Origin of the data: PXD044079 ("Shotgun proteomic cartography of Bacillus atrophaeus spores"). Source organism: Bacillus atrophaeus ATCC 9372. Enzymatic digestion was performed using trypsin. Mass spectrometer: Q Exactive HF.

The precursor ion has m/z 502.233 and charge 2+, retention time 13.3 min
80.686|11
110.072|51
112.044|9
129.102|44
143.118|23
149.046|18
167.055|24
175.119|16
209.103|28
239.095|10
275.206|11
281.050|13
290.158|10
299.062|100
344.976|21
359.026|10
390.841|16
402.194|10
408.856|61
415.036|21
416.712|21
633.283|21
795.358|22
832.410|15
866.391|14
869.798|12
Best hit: HAVYENDR (90%)
Modifications: none
Formula: C42H62N14O15
Theoretical neutral mass: 1002.4519 Da
Share of listed intensity explained: 23%
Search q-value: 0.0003
Protein match: Galactokinase (galK, A0ABM5M2A2)
Peak labels:
- 110.072: H immonium
- 209.103: b2
- 795.358: y6
- 175.119: y1
- 866.391: y7
- 290.158: b3-H2O